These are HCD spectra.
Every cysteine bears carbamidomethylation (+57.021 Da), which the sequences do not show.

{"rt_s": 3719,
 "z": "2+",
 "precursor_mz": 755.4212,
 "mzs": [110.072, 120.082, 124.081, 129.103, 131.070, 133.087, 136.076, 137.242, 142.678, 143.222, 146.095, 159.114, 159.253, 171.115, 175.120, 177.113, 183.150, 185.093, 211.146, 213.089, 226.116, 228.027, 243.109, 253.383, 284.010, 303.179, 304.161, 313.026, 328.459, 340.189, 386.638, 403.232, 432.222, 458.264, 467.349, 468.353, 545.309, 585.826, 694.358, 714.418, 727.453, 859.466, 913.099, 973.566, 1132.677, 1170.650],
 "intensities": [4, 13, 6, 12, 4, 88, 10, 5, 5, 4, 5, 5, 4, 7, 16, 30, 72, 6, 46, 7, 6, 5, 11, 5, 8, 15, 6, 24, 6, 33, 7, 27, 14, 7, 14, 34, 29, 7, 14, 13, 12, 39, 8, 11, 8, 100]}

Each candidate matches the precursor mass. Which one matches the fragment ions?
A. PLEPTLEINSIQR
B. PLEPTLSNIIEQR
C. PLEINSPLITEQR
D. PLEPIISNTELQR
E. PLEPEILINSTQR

Answer B: PLEPTLSNIIEQR. Matched ions (b and y): 7 for A, 9 for B, 7 for C, 7 for D and 6 for E.

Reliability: confident
Assignments: {"1170.650": "y_10", "183.150": "a_2", "211.146": "b_2", "859.466": "y_7", "340.189": "b_3", "545.309": "y_4", "175.120": "y_1", "303.179": "y_2", "432.222": "y_3", "585.826": "y_10 2+"}